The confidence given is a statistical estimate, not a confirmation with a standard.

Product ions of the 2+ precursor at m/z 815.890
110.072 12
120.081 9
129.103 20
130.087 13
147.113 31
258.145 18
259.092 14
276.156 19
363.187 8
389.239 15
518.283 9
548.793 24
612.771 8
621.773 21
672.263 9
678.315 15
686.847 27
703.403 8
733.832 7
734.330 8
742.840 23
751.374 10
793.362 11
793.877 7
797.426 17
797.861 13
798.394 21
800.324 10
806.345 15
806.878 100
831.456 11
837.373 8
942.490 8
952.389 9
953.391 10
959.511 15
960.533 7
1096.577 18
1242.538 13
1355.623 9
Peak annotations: 147.113 (y(1) +K) | 276.156 (y(2) +E) | 389.239 (y(3) +L) | 518.283 (y(4) +E) | 703.403 (y(5) +K[+57.0215]) | 831.456 (y(6) +Q) | 959.511 (y(7) +Q) | 1096.577 (y(8) +H) | 548.793 (y(8) 2+) | 686.847 (y(10) 2+ +FE) | 751.374 (y(11) 2+ +E) | 259.092 (b(2) +EE) | 672.263 (b(5) +FEH) | 800.324 (b(6) +Q) | 1242.538 (b(9) +QK[+57.0215]E) | 621.773 (b(9) 2+) | 1355.623 (b(10) +L) | 678.315 (b(10) 2+) | 742.840 (b(11) 2+ +E) | 129.103 (y(1)-H2O) | 130.087 (y(1)-NH3) | 258.145 (y(2)-H2O) | 942.490 (y(7)-NH3) | 612.771 (b(9)-H2O 2+) | 733.832 (b(11)-H2O 2+) | 734.330 (b(11)-NH3 2+) | 806.878 (precursor-H2O 2+) | 110.072 (H immonium) | 120.081 (F immonium)
Assignment: EEFEHQQK[+57.0215]ELEK (confidence 90%)
Calculated monoisotopic mass: 1629.7635 Da | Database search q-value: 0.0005 | Precursor neutral mass: 1629.765 Da

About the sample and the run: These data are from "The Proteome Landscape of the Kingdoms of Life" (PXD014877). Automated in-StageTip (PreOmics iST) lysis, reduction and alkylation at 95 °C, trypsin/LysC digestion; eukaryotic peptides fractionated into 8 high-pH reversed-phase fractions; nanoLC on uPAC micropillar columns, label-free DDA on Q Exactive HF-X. The sample: organism: Gallus gallus; fraction: high-pH fraction 7. The peptides result from digestion with trypsin. Fragmentation technique: HCD.